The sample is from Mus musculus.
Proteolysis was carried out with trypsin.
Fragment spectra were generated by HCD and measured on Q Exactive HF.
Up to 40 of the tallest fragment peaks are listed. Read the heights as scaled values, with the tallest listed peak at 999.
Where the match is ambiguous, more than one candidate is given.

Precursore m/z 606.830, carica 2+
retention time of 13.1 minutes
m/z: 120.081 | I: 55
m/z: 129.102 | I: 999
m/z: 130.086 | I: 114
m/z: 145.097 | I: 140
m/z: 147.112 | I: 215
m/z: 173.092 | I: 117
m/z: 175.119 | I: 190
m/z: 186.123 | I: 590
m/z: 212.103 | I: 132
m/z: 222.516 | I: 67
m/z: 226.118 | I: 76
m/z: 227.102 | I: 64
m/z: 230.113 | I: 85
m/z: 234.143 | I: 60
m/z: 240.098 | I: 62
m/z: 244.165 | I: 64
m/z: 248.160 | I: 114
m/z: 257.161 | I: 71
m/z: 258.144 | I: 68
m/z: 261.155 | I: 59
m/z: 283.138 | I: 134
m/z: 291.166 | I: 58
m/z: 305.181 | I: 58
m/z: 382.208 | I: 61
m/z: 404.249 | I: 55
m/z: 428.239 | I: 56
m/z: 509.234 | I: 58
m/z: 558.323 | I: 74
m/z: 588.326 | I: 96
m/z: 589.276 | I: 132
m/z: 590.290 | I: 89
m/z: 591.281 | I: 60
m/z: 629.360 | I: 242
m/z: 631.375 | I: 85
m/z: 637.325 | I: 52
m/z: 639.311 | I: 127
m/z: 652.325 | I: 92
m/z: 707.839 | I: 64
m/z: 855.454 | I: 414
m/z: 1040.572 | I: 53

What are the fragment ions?
y1-H2O+ = 129.102, y1-NH3+ = 130.086, a2+ = 145.097, y1+ = 147.112, b2+ = 173.092, b3-H2O+ = 212.103, b3+ = 230.113, y2+ = 248.160, int. AGK = 257.161, int. PNA = 283.138, int. PNAV = 382.208, int. PEPNA = 509.234, y6+ = 629.360, y8+ = 855.454, y10+ = 1040.572

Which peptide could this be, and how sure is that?
TAGKPEPNAVTK (0.99)

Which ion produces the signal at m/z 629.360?
m/z 629.360 is labelled y6+, which refers to the last 6 residues (PNAVTK), charge 1+.

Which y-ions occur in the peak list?
y1, y2, y6, y8 and y10.